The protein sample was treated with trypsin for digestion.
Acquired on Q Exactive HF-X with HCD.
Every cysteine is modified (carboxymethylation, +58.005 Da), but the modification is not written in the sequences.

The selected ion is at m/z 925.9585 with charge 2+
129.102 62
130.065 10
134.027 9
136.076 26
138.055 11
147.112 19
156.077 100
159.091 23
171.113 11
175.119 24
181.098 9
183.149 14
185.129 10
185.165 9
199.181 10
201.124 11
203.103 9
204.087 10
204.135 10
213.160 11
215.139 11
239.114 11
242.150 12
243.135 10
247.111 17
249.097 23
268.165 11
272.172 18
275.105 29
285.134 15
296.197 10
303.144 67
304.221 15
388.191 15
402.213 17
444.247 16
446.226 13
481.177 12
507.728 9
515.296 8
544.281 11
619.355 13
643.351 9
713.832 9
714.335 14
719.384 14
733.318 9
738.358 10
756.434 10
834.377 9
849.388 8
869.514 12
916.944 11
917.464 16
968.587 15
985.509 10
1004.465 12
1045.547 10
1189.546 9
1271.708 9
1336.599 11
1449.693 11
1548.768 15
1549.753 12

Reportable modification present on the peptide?
No.

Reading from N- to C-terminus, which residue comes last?
Histidine [H].

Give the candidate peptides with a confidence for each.
KLSDQCTGLQGFLVFH, 99%

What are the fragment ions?
156.077: y1, 285.134: y2-H2O, 303.144: y2, 402.213: y3, 444.247: b4, 515.296: y4, 719.384: y6, 733.318: b6, 834.377: b7, 916.944: p-H2O(2+), 1004.465: b9, 1189.546: b11, 1336.599: b12, 1449.693: b13, 1548.768: b14

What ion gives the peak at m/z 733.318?
m/z 733.318 is due to b6, that is, the first 6 residues (KLSDQC), charge 1+.

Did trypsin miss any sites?
No cut occurred after K1, so the count is 1.

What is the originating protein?
Tubulin alpha-4A chain (Tuba4a, P68368, Mus musculus), residues 124 to 139 (not unique: other genes encoding it, 1).